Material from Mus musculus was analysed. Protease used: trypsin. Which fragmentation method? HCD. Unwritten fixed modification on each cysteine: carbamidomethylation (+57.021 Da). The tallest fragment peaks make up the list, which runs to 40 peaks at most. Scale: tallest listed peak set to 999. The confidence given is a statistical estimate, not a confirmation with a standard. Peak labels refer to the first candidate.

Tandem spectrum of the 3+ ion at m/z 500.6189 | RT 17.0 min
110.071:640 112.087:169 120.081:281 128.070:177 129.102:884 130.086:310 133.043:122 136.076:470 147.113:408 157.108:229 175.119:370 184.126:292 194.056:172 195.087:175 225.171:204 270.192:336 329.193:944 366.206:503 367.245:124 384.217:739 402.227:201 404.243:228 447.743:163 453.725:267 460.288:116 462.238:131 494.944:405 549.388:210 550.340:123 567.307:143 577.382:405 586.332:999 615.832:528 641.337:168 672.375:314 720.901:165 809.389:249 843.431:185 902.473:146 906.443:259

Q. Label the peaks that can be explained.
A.
y1 +R: 175.119
y3 +GP: 329.193
y8++: 462.238
y10++ +PL: 567.307
y11++ +P: 615.832
y12++ +L: 672.375
b2 +RL: 270.192
b3 +P: 367.245
b3++: 184.126
b5 +PL: 577.382
b10++: 586.332
y1-H2O: 157.108
y7-NH3: 809.389
y8-NH3: 906.443
y8-NH3++: 453.725
a5: 549.388
precursor-NH3+++: 494.944
immonium R-NH3: 112.087

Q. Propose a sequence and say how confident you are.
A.
#1 RLPPLPPREDGPR: 99%

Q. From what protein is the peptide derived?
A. Protein CREG1 (Creg1, O88668), residues 45 to 57.